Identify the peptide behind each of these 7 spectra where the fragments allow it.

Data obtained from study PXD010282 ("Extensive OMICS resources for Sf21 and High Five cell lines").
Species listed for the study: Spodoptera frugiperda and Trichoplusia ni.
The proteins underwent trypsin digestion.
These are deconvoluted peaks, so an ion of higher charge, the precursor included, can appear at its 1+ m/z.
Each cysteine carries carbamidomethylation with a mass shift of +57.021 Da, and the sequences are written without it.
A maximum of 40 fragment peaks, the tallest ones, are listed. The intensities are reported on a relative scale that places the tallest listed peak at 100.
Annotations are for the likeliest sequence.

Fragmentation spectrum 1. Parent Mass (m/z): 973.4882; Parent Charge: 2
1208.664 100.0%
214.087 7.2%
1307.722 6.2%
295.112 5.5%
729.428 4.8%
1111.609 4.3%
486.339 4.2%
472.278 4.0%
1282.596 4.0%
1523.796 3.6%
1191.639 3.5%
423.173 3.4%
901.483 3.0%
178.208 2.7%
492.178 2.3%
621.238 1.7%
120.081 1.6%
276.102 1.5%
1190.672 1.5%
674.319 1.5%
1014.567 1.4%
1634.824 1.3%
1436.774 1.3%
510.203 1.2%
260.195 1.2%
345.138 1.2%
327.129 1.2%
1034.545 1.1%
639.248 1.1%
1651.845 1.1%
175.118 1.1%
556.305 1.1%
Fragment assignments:
120.081  imm. F
175.118  y1
276.102  internal M(ox)Q
295.112  b2
327.129  internal QSE-H2O
345.138  internal QSE
423.173  b3
486.339  y4
492.178  internal M(ox)QSE
510.203  b4
556.305  y10^2+
621.238  b5-H2O
639.248  b5
674.319  b6-CH4SO
729.428  y6
901.483  y8
1014.567  y9
1111.609  y10
1190.672  y11-H2O
1191.639  y11-NH3
1208.664  y11
1307.722  y12
1436.774  y13
1523.796  y14
1634.824  y15-NH3
1651.845  y15
Sequence: FM(ox)QSEVPPLGDQDVLVR (0.99)

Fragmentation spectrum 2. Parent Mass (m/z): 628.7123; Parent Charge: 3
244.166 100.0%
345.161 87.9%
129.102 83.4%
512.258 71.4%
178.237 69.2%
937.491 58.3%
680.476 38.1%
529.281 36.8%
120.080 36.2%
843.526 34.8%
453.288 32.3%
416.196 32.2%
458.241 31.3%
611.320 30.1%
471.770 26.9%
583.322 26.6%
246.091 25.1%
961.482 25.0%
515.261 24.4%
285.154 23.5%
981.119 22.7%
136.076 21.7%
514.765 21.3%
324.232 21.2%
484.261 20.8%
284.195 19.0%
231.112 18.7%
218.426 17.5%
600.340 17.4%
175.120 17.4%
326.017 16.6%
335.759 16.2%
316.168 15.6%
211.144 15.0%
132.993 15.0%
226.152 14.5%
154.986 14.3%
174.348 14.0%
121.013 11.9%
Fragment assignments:
120.080  b2-H2O^2+
129.102  y1-H2O
136.076  imm. Y
244.166  y2
324.232  internal PLL
471.770  b8^2+
600.340  b5
680.476  y6
Sequence: KQETLVKDVYPLLLPK (0.90)

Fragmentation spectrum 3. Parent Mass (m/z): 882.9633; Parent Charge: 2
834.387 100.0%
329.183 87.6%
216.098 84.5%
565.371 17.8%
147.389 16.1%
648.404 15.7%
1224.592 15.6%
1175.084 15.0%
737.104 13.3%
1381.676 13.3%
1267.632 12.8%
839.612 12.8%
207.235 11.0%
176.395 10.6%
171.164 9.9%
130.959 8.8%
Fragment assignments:
216.098  b2
329.183  b3
834.387  y7
1224.592  y10
Sequence: TNLIVNYLPQTMTEK (0.90)

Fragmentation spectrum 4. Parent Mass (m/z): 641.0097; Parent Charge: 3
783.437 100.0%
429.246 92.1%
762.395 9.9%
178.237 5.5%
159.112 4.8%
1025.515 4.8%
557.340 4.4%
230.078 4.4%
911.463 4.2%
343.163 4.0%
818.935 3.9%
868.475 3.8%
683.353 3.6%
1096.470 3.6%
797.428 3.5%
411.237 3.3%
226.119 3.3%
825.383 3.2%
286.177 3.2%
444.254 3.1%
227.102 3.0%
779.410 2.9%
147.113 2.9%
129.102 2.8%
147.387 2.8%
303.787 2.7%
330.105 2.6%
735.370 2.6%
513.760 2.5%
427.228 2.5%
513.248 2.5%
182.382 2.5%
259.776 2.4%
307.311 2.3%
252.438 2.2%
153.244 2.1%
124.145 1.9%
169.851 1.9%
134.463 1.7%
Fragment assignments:
227.102  internal PE
230.078  b2
343.163  b3
427.228  y4-NH3
444.254  y4
513.248  b9^2+
557.340  y5
779.410  b7-H2O
783.437  y7
797.428  b7
911.463  b8
1025.515  b9
Sequence: NDIKPTQNNIPEIPTAR (0.99)

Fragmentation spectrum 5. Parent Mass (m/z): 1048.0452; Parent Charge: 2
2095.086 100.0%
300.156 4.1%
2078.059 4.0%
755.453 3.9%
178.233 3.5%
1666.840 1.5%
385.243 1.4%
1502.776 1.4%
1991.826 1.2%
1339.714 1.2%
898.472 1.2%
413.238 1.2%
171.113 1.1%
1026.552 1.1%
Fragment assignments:
171.113  b2
300.156  b3
385.243  a4
413.238  b4
755.453  y6
898.472  y15^2+
2095.086  precursor
Sequence: VAEIYYNSLATDEVVRPR (0.60); or another sequence or form (0.40)

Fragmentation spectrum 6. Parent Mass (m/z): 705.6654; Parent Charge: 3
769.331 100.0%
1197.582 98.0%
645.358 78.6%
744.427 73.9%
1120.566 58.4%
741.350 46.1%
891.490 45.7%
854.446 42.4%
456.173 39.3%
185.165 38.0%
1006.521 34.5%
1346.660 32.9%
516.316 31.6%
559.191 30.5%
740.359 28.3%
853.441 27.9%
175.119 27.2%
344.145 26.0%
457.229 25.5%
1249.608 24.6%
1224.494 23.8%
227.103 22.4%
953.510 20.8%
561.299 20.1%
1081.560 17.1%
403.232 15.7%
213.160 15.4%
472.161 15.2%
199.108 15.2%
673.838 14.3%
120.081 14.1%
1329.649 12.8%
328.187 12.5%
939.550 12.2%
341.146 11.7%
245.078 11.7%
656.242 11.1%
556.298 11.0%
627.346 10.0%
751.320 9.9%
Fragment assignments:
120.081  imm. F
175.119  y1
199.108  internal PE-CO
227.103  internal PE
341.146  internal PEN
403.232  y3
456.173  internal PEND
472.161  b4
516.316  y4
559.191  b5
627.346  y5-H2O
645.358  y5
656.242  b6
673.838  y11^2+
744.427  y6
751.320  b7-H2O
769.331  b7
891.490  y7
1006.521  y8
1120.566  y9
1224.494  b11
1249.608  y10
1346.660  y11
Sequence: SSHCSPLPENDFVEIIDR (0.99)

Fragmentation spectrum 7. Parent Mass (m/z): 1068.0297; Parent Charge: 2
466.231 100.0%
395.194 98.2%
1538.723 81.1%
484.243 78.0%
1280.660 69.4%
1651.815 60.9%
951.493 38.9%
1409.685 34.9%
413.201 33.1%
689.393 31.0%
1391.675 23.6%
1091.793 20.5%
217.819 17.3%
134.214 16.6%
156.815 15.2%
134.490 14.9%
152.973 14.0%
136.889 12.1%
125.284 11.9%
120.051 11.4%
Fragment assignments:
395.194  b4-H2O
413.201  b4
466.231  b5-H2O
484.243  b5
689.393  y6
951.493  y8
1280.660  y11
1391.675  y12-H2O
1409.685  y12
1538.723  y13
1651.815  y14
Sequence: (pyro)-QTISALEETLDFDRDGLTK (0.90)